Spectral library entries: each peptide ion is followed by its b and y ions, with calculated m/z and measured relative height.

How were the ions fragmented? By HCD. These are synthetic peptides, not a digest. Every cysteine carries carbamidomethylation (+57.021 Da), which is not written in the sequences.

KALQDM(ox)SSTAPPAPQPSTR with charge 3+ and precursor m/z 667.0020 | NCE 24
175.12 3 y1
343.19 4 y6 2+
427.23 1 y8 2+
460.25 3 y4
475.76 100 y9 2+
511.27 3 y10 2+
525.25 3 b10 2+
573.78 4 b11 2+
622.30 2 b12 2+
657.82 3 b13 2+
685.36 16 y6
756.40 3 y7
853.45 18 y8
950.51 17 y9
978.46 4 b9
1049.49 29 b10

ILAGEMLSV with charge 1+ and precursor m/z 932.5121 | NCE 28
205.12 5 y2
227.18 15 b2
298.21 7 b3
318.20 4 y3
355.23 5 b4
449.24 5 y4
484.28 33 b5
615.32 100 b6
706.34 9 y7
728.40 30 b7
815.43 8 b8
819.43 2 y8

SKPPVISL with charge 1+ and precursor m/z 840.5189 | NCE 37
132.10 1 y1
216.13 10 b2
219.13 7 y2
313.19 5 b3
332.22 8 y3
509.31 2 b5
528.34 17 y5
622.39 3 b6
625.39 100 y6

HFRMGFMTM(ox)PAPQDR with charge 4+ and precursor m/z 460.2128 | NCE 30
175.12 16 y1
258.13 10 y4 2+
285.13 1 b2
290.15 2 y2
385.83 1 b9 3+
388.69 6 b6 2+
418.20 6 y3
454.21 6 b7 2+
504.73 24 b8 2+
515.26 100 y4
578.25 35 b9 2+
586.29 3 y5
683.35 21 y6
907.41 2 b7

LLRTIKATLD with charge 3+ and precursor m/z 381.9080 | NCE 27
134.04 100 y1
227.18 4 b2
242.67 1 b4 2+
247.13 8 y2
363.26 6 b6 2+
383.28 6 b3
398.77 11 b7 2+
449.30 39 b8 2+
459.27 11 y8 2+
484.32 12 b4
505.84 10 b9 2+
515.82 54 y9 2+
547.31 5 y5
597.41 25 b5
725.50 26 b6
796.54 8 b7
897.59 4 b8

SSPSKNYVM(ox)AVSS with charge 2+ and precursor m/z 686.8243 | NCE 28
106.05 6 y1
175.07 72 b2
193.08 100 y2
292.15 8 y3
359.16 5 b4
363.19 5 y4
432.22 16 b8 2+
505.73 85 b9 2+
510.22 9 y5
541.25 62 b10 2+
551.27 3 y10 2+
599.79 24 y11 2+
601.29 4 b6
634.30 13 b12 2+
764.36 13 b7
863.43 34 b8
1010.46 23 b9
1081.50 54 b10
1101.52 4 y10
1198.58 8 y11

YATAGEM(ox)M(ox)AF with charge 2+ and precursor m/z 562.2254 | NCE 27
166.09 100 y1
235.11 45 b2
237.12 30 y2
336.16 19 b3
384.16 9 y3
407.19 6 b4
531.19 14 y4
593.26 9 b6
717.26 7 y6
740.29 36 b7
788.30 9 y7
887.33 21 b8
889.34 15 y8
958.36 15 b9

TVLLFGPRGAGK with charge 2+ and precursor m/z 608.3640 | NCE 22
147.11 7 y1
201.12 41 b2
204.13 6 y2
314.21 60 b3
332.19 3 y4
395.22 5 y8 2+
427.29 26 b4
451.76 16 y9 2+
508.31 100 y10 2+
557.84 6 y11 2+
574.36 8 b5
585.35 20 y6
631.38 4 b6
642.37 73 y7
789.44 85 y8
884.54 12 b8
902.52 34 y9
1012.59 6 b10
1015.60 34 y10
1069.62 3 b11